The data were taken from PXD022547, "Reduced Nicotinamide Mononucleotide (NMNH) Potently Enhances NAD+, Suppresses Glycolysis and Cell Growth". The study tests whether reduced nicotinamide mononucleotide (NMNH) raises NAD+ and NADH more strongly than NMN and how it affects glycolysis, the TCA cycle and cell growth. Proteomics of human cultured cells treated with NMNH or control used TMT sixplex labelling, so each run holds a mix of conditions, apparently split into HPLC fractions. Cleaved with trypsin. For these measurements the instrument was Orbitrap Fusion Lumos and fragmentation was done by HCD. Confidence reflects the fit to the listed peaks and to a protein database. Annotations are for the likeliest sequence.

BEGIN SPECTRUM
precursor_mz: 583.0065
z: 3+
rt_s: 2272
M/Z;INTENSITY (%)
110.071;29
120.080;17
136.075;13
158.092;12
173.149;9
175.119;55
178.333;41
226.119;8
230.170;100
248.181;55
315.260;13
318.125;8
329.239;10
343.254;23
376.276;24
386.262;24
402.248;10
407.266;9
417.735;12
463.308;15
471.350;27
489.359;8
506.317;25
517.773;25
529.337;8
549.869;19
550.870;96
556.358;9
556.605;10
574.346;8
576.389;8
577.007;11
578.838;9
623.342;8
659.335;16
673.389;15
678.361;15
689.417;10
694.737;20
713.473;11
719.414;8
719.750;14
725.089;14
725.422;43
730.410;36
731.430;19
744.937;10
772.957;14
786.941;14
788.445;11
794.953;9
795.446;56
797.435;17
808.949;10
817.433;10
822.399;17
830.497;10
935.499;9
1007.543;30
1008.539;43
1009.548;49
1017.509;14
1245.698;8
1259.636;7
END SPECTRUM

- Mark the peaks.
  - tag ion, 230.170
- y1, 175.119
- b10(2+), 730.410
- b2, 471.350
- y8(2+), 517.773
- immonium F, 120.080
- y5, 678.361
- b9(2+), 673.389
- y8-NH3, 1017.509
- b11(2+), 786.941
- y6(2+), 417.735
- y1-NH3, 158.092
- p-H2O(3+), 577.007
- b4, 713.473
- y6-NH3, 817.433
- y3, 402.248
- y11-NH3(2+), 808.949
- y10-NH3, 1259.636

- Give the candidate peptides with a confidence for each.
  IK[TMT6plex]LEAERFENLR (almost certain)